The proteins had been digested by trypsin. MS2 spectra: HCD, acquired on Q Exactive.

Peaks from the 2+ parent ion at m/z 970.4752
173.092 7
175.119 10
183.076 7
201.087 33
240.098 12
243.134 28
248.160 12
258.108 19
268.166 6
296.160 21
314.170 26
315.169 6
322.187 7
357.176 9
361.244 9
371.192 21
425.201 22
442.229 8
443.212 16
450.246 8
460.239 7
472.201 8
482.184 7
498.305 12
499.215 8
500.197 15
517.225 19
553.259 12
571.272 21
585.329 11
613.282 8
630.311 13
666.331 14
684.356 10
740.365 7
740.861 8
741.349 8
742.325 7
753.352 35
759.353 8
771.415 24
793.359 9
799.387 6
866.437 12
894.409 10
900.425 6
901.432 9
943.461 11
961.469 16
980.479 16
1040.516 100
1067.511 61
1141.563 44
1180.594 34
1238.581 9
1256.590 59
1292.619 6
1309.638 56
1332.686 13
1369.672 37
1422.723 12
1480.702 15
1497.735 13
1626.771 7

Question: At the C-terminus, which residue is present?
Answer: That is lysine (K).

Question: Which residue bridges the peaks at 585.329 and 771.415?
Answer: Gap 186.086: tryptophan (W), residue mass 186.079.

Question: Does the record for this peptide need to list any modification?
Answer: The answer is no.

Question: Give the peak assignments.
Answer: 248.160 -> y2 +TK, 361.244 -> y3 +L, 498.305 -> y4 +H, 585.329 -> y5 +S, 771.415 -> y6 +W, 943.461 -> y8 +GD, 1040.516 -> y9 +P, 1141.563 -> y10 +T, 1256.590 -> y11 +D, 1369.672 -> y12 +L, 1497.735 -> y13 +Q, 1626.771 -> y14 +E, 201.087 -> b2 +EA, 314.170 -> b3 +L, 443.212 -> b4 +E, 571.272 -> b5 +Q, 684.356 -> b6 +L, 799.387 -> b7 +D, 900.425 -> b8 +T, 1238.581 -> y11-H2O, 1480.702 -> y13-NH3, 740.365 -> y13-H2O²⁺, 740.861 -> y13-NH3²⁺, 183.076 -> b2-H2O, 296.160 -> b3-H2O, 425.201 -> b4-H2O, 553.259 -> b5-H2O, 173.092 -> a2, 961.469 -> p-H2O²⁺, 240.098 -> internal EQ-H2O, 243.134 -> internal LE, 258.108 -> internal EQ, 357.176 -> internal QLD, 371.192 -> internal LEQ, 442.229 -> internal ALEQ

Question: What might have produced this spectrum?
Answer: EALEQLDTPGDWSHLTK
Match probability: 0.99

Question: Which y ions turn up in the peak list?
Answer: y2, y3, y4, y5, y6, y8, y9, y10, y11, y12, y13 and y14.

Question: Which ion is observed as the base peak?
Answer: The signal at m/z 1040.516 corresponds to y9, namely the last 9 residues (PGDWSHLTK), charge 1+.

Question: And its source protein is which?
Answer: Aspartate aminotransferase (PSYICH_LOCUS5373, A0A9P0CRM2), residues 332 to 348.

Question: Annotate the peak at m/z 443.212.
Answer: m/z 443.212: b4, the first 4 residues (EALE), charge 1+.